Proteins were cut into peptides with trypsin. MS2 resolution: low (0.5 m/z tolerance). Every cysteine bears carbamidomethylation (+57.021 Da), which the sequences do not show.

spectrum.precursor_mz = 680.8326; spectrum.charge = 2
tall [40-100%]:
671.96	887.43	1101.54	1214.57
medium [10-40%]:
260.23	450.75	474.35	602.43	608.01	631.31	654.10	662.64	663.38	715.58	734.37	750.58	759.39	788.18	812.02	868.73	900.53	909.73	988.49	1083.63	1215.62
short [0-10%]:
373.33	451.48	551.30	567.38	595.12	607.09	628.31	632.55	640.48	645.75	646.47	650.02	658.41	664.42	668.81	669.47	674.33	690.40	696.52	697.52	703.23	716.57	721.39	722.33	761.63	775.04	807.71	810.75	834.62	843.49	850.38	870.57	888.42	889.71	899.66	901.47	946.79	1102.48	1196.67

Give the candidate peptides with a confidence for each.
EGQDSELQTLLQ
Probability: 0.99

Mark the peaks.
y2	260.23
y3	373.33
y4	474.35
y5	602.43
b6-H2O	628.31
p-H2O²⁺	671.96
y6-H2O	697.52
y6	715.58
y6 isotope	716.57
b7	759.39
b8	887.43
b8 isotope	888.42
b9	988.49
b10-H2O	1083.63
b10	1101.54
b10 isotope	1102.48
b11-H2O	1196.67
b11	1214.57
b11 isotope	1215.62

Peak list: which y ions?
y2, y3, y4, y5 and y6.

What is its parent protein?
Actin-modulator (A0A8W8LQ59), residues 351 to 362 (shared; other genes: 1).